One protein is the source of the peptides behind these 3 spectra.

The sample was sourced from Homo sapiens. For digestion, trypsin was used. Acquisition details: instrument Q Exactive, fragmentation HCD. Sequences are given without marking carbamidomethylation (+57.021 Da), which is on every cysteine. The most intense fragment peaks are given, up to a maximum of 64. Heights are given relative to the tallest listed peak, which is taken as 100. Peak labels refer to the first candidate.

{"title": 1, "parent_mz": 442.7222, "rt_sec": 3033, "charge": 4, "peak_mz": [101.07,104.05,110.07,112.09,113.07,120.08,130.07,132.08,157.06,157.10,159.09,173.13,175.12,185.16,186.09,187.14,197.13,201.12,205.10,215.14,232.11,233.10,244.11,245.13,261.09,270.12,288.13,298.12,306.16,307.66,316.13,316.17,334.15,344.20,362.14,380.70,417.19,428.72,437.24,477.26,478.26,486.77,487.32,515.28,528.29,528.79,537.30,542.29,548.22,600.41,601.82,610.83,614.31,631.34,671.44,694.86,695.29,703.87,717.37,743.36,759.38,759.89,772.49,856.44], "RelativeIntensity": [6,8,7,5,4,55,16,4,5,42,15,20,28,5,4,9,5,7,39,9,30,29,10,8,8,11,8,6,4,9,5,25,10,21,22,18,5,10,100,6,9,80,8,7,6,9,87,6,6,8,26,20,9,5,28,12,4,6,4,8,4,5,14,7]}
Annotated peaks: 175.12 -> y1; 631.34 -> y4; 316.17 -> y4(2+); 380.70 -> y5(2+); 437.24 -> y6(2+); 486.77 -> y7(2+); 537.30 -> y8(2+); 610.83 -> y9(2+); 703.87 -> y10(2+); 233.10 -> b2; 362.14 -> b3; 548.22 -> b4; 695.29 -> b5; 477.26 -> y3-NH3; 614.31 -> y4-NH3; 307.66 -> y4-NH3(2+); 743.36 -> y5-NH3; 856.44 -> y6-NH3; 428.72 -> y6-NH3(2+); 478.26 -> y7-NH3(2+); 528.29 -> y8-H2O(2+); 528.79 -> y8-NH3(2+); 601.82 -> y9-H2O(2+); 694.86 -> y10-H2O(2+); 759.38 -> y11-H2O(2+); 205.10 -> a2; 173.13 -> TV-CO internal; 201.12 -> TV internal; 261.09 -> ME internal; 288.13 -> EW-CO internal; 298.12 -> EW-H2O internal; 316.13 -> EW internal; 104.05 -> imm M; 110.07 -> imm H; 112.09 -> imm R-NH3; 120.08 -> imm F; 159.09 -> imm W; 759.89 -> y11-H2O(2+)+i
Suggested sequence: TMEWFTVLEHYRR
Chance of being right: 0.99

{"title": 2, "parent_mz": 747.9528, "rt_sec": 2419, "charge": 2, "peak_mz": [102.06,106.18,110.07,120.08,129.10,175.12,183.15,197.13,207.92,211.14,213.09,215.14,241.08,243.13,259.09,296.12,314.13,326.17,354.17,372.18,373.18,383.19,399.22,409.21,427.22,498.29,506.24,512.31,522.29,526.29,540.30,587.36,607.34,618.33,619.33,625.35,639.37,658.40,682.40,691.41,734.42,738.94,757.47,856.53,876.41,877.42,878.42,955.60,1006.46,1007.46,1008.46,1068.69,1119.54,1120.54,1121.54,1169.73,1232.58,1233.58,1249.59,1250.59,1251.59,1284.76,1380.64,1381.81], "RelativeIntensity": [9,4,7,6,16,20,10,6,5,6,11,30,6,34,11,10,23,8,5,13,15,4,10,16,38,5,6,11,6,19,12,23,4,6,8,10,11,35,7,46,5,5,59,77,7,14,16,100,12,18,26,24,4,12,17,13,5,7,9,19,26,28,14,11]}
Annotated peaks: 175.12 -> y1; 587.36 -> y5; 658.40 -> y6; 757.47 -> y7; 856.53 -> y8; 955.60 -> y9; 1068.69 -> y10; 1169.73 -> y11; 1284.76 -> y12; 1381.81 -> y13; 691.41 -> y13(2+); 211.14 -> b2; 326.17 -> b3; 427.22 -> b4; 540.30 -> b5; 639.37 -> b6; 682.40 -> y13-H2O(2+); 409.21 -> b4-H2O; 522.29 -> b5-H2O; 183.15 -> a2; 399.22 -> a4; 512.31 -> a5; 738.94 -> prec-H2O(2+); 197.13 -> TI-H2O internal; 213.09 -> PD internal; 215.14 -> TI internal; 296.12 -> PDT-H2O internal; 314.13 -> PDT internal; 526.29 -> PDTIV internal; 625.35 -> PDTIVV internal
Suggested sequence: IPDTIVVVAGNKLR
Chance of being right: 0.99

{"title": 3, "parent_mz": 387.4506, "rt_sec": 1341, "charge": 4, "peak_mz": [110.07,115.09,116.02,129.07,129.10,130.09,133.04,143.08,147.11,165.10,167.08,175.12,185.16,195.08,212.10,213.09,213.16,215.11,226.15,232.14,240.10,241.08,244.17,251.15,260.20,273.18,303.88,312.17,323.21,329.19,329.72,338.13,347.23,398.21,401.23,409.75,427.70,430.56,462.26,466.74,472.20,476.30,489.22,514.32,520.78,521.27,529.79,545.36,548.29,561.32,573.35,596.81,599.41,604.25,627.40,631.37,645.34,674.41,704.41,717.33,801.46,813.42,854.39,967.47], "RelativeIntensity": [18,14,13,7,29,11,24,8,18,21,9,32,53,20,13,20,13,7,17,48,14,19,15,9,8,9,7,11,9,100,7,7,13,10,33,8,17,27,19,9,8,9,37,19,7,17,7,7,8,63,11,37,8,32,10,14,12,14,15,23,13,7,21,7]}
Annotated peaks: 175.12 -> y1; 232.14 -> y2; 329.19 -> y3; 165.10 -> y3(2+); 489.22 -> y4; 604.25 -> y5; 717.33 -> y6; 854.39 -> y7; 427.70 -> y7(2+); 967.47 -> y8; 548.29 -> y9(2+); 596.81 -> y10(2+); 398.21 -> y10(3+); 645.34 -> y11(2+); 430.56 -> y11(3+); 529.79 -> b9(2+); 215.11 -> y2-NH3; 312.17 -> y3-NH3; 472.20 -> y4-NH3; 240.10 -> b2-H2O; 241.08 -> b2-NH3; 338.13 -> b3-NH3; 813.42 -> b7-NH3; 520.78 -> b9-H2O(2+); 521.27 -> b9-NH3(2+); 226.15 -> PK internal; 251.15 -> IH internal; 323.21 -> PPK internal; 476.30 -> PKIH internal; 573.35 -> PPKIH internal; 704.41 -> PKIHLD internal; 110.07 -> imm H; 133.04 -> imm C(cam)
Suggested sequence: QEPPKIHLDCPGR
Chance of being right: 0.99

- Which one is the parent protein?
  Myosin-binding protein C, cardiac-type (MYBPC3, Q14896).

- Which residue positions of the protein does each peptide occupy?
  QEPPKIHLDCPGR (642-654), IPDTIVVVAGNKLR (655-668), TMEWFTVLEHYRR (1109-1121).

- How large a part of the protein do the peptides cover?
  The coverage comes to 40 of 1274 residues, or 3%.